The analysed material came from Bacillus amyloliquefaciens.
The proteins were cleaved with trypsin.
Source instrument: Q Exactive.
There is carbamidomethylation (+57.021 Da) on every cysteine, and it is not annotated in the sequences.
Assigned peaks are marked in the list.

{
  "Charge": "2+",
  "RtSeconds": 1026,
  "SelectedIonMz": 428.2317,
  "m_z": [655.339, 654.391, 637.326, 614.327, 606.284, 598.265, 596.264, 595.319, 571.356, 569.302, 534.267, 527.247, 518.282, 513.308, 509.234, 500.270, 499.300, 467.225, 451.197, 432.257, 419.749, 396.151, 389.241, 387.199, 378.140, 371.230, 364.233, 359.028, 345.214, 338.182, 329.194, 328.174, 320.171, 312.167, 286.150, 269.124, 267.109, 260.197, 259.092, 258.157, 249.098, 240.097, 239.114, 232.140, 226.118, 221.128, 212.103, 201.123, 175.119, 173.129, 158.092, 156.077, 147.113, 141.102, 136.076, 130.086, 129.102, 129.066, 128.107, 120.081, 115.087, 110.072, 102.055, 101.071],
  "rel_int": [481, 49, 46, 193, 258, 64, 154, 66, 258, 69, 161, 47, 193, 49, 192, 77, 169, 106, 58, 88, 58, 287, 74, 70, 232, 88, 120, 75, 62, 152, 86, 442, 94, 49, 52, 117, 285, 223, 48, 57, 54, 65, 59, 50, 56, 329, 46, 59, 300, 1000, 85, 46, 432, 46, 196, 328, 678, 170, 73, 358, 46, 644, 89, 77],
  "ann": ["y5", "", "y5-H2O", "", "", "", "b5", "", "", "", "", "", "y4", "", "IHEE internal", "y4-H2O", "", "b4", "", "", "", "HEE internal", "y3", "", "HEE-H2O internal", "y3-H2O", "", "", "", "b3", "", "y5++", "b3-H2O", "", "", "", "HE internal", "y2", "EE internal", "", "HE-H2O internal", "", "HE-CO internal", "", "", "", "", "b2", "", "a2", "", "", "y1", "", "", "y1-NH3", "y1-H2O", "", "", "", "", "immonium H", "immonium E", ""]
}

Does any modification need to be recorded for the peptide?
Nope.

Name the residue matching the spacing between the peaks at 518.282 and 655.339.
Delta = 137.057; match: histidine (H) (residue mass 137.059).

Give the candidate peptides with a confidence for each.
SIHEELK 99%

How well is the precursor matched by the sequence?
Taking 428.2322 as the calculated m/z, the error equals -1.1 ppm.

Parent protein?
Polyketide synthase type I (difI, Q1RS45), residues 1492 to 1498; number of other genes with the same peptide: 1.